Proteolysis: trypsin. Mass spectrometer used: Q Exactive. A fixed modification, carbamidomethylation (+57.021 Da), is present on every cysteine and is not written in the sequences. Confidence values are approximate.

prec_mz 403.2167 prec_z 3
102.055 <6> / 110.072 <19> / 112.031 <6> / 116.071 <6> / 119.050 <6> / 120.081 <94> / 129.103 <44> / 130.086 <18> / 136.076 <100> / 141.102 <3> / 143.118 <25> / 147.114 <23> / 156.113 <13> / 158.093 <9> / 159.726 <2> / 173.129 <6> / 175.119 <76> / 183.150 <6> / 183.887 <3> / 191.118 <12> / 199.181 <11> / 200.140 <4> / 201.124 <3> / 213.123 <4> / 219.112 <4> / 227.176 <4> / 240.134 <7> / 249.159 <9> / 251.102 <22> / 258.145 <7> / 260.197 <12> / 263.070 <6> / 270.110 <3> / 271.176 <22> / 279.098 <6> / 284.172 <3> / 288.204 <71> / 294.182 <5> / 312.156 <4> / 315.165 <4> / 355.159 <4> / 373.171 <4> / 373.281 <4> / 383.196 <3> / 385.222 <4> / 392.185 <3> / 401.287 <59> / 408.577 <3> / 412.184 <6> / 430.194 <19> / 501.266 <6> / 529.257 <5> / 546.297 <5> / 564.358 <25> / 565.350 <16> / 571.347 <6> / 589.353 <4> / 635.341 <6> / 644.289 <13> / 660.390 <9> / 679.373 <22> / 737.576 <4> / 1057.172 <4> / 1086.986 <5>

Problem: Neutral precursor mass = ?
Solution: In daltons, 1206.628, from (m/z − 1.00728) × 3.

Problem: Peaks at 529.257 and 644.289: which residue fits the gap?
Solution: A difference of 115.032 is observed; it matches aspartate (D), residue mass 115.027.

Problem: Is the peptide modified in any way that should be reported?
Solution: None to report.

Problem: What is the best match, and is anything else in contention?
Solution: KEDGVDYILR (firm, 99%)

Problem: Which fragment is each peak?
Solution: y1 175.119; y2 288.204; y3 401.287; y4 564.358; y5 679.373; b2 258.145; b3 373.171; b4 430.194; b5 529.257; b6 644.289; y1-NH3 158.093; y2-NH3 271.176; b2-H2O 240.134; b3-H2O 355.159; b4-H2O 412.184; a5 501.266; internal IL-CO 199.181; internal IL 227.176; internal DY-CO 251.102; internal DY 279.098; imm E 102.055; imm Y 136.076

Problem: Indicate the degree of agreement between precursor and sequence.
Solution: The theoretical value, m/z 403.2154, yields a relative error of +3.2 ppm.

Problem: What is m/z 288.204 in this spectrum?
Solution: The peak at m/z 288.204 is assigned to y2, which represents the last 2 residues (LR), charge 1+.

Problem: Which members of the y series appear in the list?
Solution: y1, y2, y3, y4 and y5.